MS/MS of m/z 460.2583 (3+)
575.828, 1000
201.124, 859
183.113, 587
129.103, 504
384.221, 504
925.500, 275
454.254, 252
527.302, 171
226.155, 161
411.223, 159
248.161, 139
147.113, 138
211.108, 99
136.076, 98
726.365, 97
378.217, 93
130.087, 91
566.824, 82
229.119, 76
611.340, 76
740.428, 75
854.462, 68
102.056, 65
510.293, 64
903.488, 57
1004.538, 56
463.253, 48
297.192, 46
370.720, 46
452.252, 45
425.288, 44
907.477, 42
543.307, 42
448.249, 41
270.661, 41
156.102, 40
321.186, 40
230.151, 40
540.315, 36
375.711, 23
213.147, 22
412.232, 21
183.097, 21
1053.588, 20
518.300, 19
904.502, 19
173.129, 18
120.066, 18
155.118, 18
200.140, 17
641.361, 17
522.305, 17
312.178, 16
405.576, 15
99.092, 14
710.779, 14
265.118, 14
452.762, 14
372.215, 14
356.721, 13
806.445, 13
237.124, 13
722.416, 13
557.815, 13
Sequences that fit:
1. EVPKAKDTVYTK	0.99
Modifications: none
Theoretical neutral mass: 1377.7504 Da
Matched intensity: 78%
Observed mass: 1377.753 Da
Peaks accounted for:
mz,ion
147.113,y1
248.161,y2
411.223,y3
510.293,y4
611.340,y5
726.365,y6
854.462,y7
925.500,y8
463.253,y8²⁺
1053.588,y9
527.302,y9²⁺
575.828,y10²⁺
384.221,y10³⁺
229.119,b2
129.103,y1-H2O
130.087,y1-NH3
230.151,y2-H2O
518.300,y9-H2O²⁺
566.824,y10-H2O²⁺
211.108,b2-H2O
375.711,b7-H2O²⁺
102.056,a1
201.124,a2
454.254,precursor-H2O³⁺
200.140,internal KA
226.155,internal PK
237.124,internal YT-CO
265.118,internal YT
297.192,internal PKA
425.288,internal PKAK
540.315,internal PKAKD
641.361,internal PKAKDT
136.076,immonium Y

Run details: The sample was sourced from Homo sapiens. The sample: material: breast milk. Fragmentation technique: HCD.